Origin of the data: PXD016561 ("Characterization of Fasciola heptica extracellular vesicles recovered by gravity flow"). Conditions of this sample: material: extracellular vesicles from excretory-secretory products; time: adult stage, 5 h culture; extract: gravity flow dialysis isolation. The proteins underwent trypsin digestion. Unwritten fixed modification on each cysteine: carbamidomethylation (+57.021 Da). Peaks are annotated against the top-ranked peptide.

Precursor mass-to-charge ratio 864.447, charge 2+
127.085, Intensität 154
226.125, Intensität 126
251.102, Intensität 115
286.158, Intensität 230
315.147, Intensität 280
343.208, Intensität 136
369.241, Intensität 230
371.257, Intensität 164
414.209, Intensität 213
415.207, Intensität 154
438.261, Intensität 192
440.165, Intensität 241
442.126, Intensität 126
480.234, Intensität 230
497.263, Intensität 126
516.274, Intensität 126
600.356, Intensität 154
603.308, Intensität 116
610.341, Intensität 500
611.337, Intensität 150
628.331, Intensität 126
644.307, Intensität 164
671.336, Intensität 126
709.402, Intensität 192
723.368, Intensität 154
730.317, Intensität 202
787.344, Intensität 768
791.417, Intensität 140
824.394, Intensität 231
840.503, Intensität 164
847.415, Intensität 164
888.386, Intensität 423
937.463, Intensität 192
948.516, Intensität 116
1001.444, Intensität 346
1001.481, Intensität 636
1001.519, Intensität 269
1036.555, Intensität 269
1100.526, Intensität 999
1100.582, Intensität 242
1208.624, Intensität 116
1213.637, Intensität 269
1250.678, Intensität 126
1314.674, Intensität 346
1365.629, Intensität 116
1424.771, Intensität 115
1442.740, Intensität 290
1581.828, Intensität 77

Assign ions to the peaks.
251.102 [int SY]; 286.158 [b2+]; 315.147 [int WQ]; 414.209 [b3+]; 480.234 [y3+]; 610.341 [b5-H2O+]; 709.402 [b6-H2O+]; 730.317 [y5+]; 787.344 [y6+]; 824.394 [y7-CH4SO+]; 840.503 [b7+]; 888.386 [y7+]; 1001.481 [y8+]; 1036.555 [y9-CH4SO+]; 1100.526 [y9+]; 1213.637 [y10+]; 1250.678 [y11-CH4SO+]; 1314.674 [y11+]; 1442.740 [y12+]

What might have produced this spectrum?
VWQTLVLTGSYWM(ox)K (prob. 0.99)

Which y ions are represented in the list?
y3, y5, y6, y7, y8, y9, y10, y11 and y12.

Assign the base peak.
mz=1100.526; ion=y9+; description=the last 9 residues (VLTGSYWMK), charge 1+